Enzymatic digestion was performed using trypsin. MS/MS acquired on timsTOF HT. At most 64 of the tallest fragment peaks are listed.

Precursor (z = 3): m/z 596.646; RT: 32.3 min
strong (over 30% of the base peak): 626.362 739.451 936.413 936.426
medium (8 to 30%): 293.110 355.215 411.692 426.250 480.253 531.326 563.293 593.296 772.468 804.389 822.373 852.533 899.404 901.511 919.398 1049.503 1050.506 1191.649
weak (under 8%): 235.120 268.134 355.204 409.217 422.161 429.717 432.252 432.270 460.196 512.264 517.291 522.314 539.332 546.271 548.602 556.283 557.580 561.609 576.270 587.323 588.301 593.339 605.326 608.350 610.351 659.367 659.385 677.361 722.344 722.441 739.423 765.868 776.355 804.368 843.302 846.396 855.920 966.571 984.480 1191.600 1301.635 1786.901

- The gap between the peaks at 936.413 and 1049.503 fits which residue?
  The separation is 113.090, consistent with leucine or isoleucine (L/I) at residue mass 113.084.

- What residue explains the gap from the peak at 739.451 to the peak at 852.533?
  The spacing of 113.082 matches leucine or isoleucine (L/I), whose residue mass is 113.084.

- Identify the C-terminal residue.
  The residue is lysine (K).

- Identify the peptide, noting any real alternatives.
  PHTNISGDNIISLAHAK
Assignment confidence: 90%

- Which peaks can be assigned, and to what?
  y3 at 355.20, y4 at 426.25, y5 at 539.33, y6 at 626.36, y7 at 739.45, y8 at 852.53, y9 at 966.57, b2 at 235.12, b5 at 563.29, b8 at 822.37, b8++ at 411.69, b9 at 936.41, b10 at 1049.50, y4-NH3 at 409.22, y6-H2O at 608.35, b5-NH3 at 546.27, b8-H2O at 804.37, b9-NH3 at 919.40, b9-NH3++ at 460.20, b10 iso1 at 1050.51
Probable second peptide in the scan: YEELQVTVGR, charge 2, m/z 597.31; its peaks: y5 at 531.33, y6 at 659.39, y7 at 772.47, y8 at 901.51